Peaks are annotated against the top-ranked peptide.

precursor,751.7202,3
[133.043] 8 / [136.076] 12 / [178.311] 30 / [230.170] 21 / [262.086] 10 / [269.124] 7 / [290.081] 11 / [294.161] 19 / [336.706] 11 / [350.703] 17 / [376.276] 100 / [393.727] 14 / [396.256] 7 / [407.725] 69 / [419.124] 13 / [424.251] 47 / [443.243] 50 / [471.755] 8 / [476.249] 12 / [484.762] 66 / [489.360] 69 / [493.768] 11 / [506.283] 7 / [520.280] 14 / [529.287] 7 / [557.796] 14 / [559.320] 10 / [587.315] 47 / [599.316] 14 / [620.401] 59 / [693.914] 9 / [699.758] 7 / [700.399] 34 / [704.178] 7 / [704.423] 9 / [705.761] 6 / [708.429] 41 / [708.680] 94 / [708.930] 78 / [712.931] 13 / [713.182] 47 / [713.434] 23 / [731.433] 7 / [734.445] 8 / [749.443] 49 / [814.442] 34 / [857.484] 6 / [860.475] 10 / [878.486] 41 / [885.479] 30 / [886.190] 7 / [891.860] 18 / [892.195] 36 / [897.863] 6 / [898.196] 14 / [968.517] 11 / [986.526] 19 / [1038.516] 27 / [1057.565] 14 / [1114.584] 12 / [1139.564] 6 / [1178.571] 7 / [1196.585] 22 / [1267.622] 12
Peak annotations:
133.043 → Imm-C(cam)
136.076 → Imm-Y
230.170 → intact tag
262.086 → internal-TC[Carbamidomethyl]
290.081 → internal-C[Carbamidomethyl]E
294.161 → b3++
350.703 → b4++
376.276 → y1
396.256 → a2
407.725 → b5++
419.124 → internal-C[Carbamidomethyl]EE
424.251 → b2
443.243 → b6++
484.762 → b7-H2O++
489.360 → y2
493.768 → b7++
520.280 → b8-H2O++
529.287 → b8++
557.796 → b9++
559.320 → a3
587.315 → b3
599.316 → b10-H2O++
620.401 → y3
700.399 → b4
731.433 → y4-H2O
749.443 → y4
814.442 → b5
857.484 → a6
860.475 → y5-H2O
878.486 → y5
885.479 → b6
968.517 → b7-H2O
986.526 → b7
1038.516 → y6
1057.565 → b8
1114.584 → b9
1139.564 → y7
1178.571 → y8-H2O
1196.585 → y8
1267.622 → y9
Possible sequences:
  [TMT6plex]-GHYLNATAGTC[Carbamidomethyl]EEMIK[TMT6plex] - tentative, 50%
  [TMT6plex]-GHYLNATAGTC[Carbamidomethyl]EEMLK[TMT6plex] - tentative, 50%
Neutral mass: 2252.139 Da

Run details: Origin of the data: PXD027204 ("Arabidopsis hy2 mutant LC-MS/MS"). Species sampled: Arabidopsis thaliana. Sample conditions: strain: Col-4; material: seedlings; genotype: wild type; medium: half-strength Murashige and Skoog, 1% sucrose, agar; fraction: 5. The digest was prepared with trypsin. Acquisition: HCD on Orbitrap Fusion Lumos.